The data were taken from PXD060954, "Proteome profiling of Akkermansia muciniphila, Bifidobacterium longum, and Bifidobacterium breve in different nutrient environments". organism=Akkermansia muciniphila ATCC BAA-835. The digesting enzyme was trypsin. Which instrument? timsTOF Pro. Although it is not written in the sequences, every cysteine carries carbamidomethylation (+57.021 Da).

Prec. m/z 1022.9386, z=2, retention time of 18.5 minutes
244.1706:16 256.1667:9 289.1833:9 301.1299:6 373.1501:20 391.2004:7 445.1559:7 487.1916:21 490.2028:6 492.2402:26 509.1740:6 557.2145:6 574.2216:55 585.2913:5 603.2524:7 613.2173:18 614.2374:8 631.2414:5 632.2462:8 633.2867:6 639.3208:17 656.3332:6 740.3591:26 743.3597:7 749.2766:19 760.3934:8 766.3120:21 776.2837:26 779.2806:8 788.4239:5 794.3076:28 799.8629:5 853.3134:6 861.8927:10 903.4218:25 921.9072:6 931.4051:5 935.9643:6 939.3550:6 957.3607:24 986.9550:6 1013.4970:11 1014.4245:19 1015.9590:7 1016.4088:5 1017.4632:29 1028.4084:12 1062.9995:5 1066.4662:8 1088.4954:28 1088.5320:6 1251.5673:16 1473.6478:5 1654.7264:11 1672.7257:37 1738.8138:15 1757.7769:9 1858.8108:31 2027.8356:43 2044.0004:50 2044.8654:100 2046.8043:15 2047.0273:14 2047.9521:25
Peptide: DAWNSGYYANYTFTM(+15.99)PK
Match confidence: 99%
Modifications: oxidation on M15
Calculated monoisotopic mass: 2043.8673 Da
Mass error: -2.3 ppm
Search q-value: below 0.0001
From protein: TonB-dependent receptor (Amuc_1684, B2UM58)
Protein's organism: Akkermansia muciniphila
Precursor neutral mass: 2043.863 Da
Fragment annotation: {"391.20": "y3", "492.24": "y4", "639.32": "y5", "740.36": "y6", "903.42": "y7", "1017.46": "y8", "1088.50": "y9", "1251.57": "y10", "1672.73": "y14", "1858.81": "y15", "373.15": "b3", "487.19": "b4", "574.22": "b5", "631.24": "b6", "794.31": "b7", "957.36": "b8", "1028.41": "b9", "1654.73": "y14-18", "939.36": "b8-18", "603.25": "a6", "766.31": "a7", "1014.42": "precursor-17^2", "2044.87": "precursor", "301.13": "int. WN"}